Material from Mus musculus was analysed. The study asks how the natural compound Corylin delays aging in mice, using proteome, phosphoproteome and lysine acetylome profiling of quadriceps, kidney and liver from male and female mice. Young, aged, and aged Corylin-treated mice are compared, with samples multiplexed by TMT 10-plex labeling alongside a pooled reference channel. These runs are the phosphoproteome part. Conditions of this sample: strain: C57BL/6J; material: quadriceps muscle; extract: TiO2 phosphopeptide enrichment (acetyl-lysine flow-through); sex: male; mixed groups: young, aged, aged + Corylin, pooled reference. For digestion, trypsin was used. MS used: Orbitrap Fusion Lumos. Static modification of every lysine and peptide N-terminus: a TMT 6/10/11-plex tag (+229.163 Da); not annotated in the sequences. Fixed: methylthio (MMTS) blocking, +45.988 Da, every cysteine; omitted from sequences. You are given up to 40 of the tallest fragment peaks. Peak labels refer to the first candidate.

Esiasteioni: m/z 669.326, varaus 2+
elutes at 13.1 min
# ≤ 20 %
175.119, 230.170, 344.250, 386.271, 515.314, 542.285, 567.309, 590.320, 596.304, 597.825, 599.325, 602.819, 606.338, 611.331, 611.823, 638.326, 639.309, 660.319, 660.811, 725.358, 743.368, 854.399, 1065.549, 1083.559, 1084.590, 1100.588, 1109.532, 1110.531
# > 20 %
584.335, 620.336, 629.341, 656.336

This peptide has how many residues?
A total of 9 residues.

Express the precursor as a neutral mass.
Computed: 1336.637 Da. Method: (m/z − 1.00728) × 2.

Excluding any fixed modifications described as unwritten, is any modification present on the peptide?
Yes. To be listed: phosphorylation on S3.

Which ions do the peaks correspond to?
175.119	y1 +R
656.336	y6
386.271	b1 +R
515.314	b2 +E
638.326	y6-H2O
639.309	y6-NH3
725.358	y7-H3PO4
854.399	y8-H3PO4
584.335	b3-H3PO4
1065.549	b8-H3PO4
620.336	precursor-H3PO4^2+
660.319	precursor-H2O^2+
660.811	precursor-NH3^2+
230.170	whole tag

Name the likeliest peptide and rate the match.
{"RES[Phospho]PPSAER": "99%"}

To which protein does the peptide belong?
Tensin-3 (Tns3, Q5SSZ5), residues 932 to 940.